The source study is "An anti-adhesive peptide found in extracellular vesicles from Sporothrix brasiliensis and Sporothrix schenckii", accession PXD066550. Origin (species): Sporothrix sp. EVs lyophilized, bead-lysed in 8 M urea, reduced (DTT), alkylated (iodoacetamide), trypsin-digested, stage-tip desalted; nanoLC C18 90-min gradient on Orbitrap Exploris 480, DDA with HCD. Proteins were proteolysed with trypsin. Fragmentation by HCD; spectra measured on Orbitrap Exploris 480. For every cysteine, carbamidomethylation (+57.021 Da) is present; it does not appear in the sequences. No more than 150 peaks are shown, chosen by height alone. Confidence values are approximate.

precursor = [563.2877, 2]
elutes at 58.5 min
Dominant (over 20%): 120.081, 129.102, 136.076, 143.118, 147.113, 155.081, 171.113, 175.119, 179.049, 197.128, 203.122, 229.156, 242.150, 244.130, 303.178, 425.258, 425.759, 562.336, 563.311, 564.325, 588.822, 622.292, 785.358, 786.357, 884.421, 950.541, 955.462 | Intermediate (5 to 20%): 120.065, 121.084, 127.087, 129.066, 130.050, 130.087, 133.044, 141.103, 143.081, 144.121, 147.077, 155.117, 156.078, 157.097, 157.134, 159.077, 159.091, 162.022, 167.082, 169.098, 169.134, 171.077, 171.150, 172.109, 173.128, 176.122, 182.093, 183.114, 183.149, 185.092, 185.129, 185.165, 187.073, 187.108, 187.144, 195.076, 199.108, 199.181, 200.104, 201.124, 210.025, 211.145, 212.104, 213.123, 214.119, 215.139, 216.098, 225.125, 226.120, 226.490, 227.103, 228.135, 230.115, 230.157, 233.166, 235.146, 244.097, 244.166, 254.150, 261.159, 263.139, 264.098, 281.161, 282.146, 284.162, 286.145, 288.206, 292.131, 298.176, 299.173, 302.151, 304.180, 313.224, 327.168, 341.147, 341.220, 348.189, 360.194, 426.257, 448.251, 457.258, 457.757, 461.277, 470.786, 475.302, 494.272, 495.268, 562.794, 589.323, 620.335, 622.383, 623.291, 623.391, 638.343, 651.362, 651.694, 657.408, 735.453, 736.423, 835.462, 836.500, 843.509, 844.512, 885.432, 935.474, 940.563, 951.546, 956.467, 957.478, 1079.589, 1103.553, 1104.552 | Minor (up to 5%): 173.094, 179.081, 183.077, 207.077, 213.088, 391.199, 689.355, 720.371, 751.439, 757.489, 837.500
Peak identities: 175.119 y1 +R; 303.178 y2 +Q; 622.292 y5 +GFD; 785.358 y6 +Y; 884.421 y7 +V; 955.462 y8 +A; 171.113 b2 +GI; 242.150 b3 +A; 341.220 b4 +V; 143.118 a2; 313.224 a4; 391.199 int(AVYG); 120.081 immonium F; 136.076 immonium Y; 121.084 immonium F iso1; 144.121 a2 iso1; 176.122 y1 iso1; 304.180 y2 iso1; 623.291 y5 iso1; 786.357 y6 iso1; 885.432 y7 iso1; 956.467 y8 iso1; 957.478 y8 iso2
Proposed peptides: {"GIAVYGFDQR": "confident"}
Precursor error: -0.5 ppm; Precursor neutral mass: 1124.561 Da; Stretches of unproven order: G1-I2, G6-D8